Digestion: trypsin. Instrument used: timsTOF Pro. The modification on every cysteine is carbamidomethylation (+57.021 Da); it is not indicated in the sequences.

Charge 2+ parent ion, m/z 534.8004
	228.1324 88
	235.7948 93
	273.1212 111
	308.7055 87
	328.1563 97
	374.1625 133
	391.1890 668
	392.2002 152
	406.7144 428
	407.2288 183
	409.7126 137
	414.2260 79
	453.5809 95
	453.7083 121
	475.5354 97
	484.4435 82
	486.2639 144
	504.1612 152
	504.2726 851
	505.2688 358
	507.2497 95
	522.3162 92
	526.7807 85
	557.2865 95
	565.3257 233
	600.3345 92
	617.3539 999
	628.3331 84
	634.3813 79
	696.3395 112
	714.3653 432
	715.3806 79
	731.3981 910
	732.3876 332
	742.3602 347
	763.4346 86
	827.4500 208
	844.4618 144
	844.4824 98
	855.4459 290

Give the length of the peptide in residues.
Length: 9 residues.

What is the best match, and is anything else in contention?
[-17.0265]-QILNLLTDR [99%]

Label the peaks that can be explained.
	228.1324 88 [internal LN]
	235.7948 93 [n/a]
	273.1212 111 [n/a]
	308.7055 87 [n/a]
	328.1563 97 [n/a]
	374.1625 133 [y3-17]
	391.1890 668 [y3]
	392.2002 152 [n/a]
	406.7144 428 [n/a]
	407.2288 183 [n/a]
	409.7126 137 [n/a]
	414.2260 79 [y7-17(2+)]
	453.5809 95 [n/a]
	453.7083 121 [n/a]
	475.5354 97 [n/a]
	484.4435 82 [n/a]
	486.2639 144 [y4-18]
	504.1612 152 [n/a]
	504.2726 851 [y4]
	505.2688 358 [n/a]
	507.2497 95 [n/a]
	522.3162 92 [n/a]
	526.7807 85 [n/a]
	557.2865 95 [n/a]
	565.3257 233 [b5]
	600.3345 92 [y5-17]
	617.3539 999 [y5]
	628.3331 84 [n/a]
	634.3813 79 [n/a]
	696.3395 112 [n/a]
	714.3653 432 [y6-17]
	715.3806 79 [n/a]
	731.3981 910 [y6]
	732.3876 332 [n/a]
	742.3602 347 [n/a]
	763.4346 86 [n/a]
	827.4500 208 [y7-17]
	844.4618 144 [n/a]
	844.4824 98 [y7]
	855.4459 290 [n/a]

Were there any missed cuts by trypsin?
Zero.

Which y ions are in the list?
y3, y4, y5, y6 and y7.

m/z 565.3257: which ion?
Ion: b5. m/z: 565.3257. Corresponds to the first 5 residues (QILNL), charge 1+.

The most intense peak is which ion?
Identity of m/z 617.3539: y5 - the last 5 residues (LLTDR), charge 1+.